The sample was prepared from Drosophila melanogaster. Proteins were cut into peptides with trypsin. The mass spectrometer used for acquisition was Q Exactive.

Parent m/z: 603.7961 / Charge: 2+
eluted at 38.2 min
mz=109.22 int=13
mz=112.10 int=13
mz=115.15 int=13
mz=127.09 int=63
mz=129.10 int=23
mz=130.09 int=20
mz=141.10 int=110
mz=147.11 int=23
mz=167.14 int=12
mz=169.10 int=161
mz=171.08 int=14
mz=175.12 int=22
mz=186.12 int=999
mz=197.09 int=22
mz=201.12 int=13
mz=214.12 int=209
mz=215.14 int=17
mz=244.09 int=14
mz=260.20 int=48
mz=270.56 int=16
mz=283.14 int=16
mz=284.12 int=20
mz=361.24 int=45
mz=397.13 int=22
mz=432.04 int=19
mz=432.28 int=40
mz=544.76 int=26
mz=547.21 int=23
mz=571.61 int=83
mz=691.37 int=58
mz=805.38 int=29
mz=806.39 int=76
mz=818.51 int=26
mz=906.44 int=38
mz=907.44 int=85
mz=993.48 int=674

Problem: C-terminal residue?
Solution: Lysine [K].

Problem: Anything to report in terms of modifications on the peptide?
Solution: Modifications to report: none.

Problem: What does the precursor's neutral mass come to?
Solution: 1205.578 Da [(m/z − 1.00728) × 2].

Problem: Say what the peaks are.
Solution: y1 +K (147.11) | y2 +L (260.20) | y3 +T (361.24) | y4 +A (432.28) | y8 (906.44) | y9 +S (993.48) | b2 +NV (214.12) | y1-H2O (129.10) | y1-NH3 (130.09) | b2-NH3 (197.09) | b3-H2O (283.14) | b3-NH3 (284.12) | a2 (186.12) | int. TL (215.14)

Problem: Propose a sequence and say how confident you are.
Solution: NVSTDEEATLK - 99%

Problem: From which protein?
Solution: Dynein, axonemal, heavy chain 3, isoform D (Dnah3, Q9VZ77), residues 1958 to 1968.

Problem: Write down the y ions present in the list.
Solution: y1, y2, y3, y4, y8 and y9.